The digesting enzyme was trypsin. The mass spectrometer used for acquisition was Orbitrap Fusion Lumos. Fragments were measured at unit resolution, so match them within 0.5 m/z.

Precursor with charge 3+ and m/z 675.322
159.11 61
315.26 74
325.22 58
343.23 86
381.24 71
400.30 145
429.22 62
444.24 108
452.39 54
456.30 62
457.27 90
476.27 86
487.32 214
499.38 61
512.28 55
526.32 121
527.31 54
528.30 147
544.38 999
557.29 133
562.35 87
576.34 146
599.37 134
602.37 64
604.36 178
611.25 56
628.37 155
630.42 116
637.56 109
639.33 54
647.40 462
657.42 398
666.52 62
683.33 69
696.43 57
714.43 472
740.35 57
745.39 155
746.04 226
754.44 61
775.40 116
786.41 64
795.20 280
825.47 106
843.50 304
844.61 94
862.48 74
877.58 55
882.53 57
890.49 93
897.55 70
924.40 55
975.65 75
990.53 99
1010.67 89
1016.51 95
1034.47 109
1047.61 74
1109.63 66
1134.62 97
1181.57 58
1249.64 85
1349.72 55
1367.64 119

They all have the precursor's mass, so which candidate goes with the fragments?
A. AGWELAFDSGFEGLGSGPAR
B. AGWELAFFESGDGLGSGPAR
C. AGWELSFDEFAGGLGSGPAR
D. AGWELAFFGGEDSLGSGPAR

Best fit: A

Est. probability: 99%
Fragment annotation:
  159.11 immonium W
  315.26 b3
  325.22 y3-18
  343.23 y3
  400.30 y4
  444.24 b4
  487.32 y5
  526.32 y6-18
  544.38 y6
  557.29 b5
  628.37 b6
  639.33 y7-18
  657.42 y7
  696.43 y8-18
  714.43 y8
  775.40 b7
  825.47 y9-18
  843.50 y9
  844.61 y9 M+1
  862.48 a8
  890.49 b8
  990.53 y10
  1016.51 b10-18
  1034.47 b10
  1047.61 y11
  1134.62 y12
  1181.57 b11
  1249.64 y13
  1349.72 b13-18
  1367.64 b13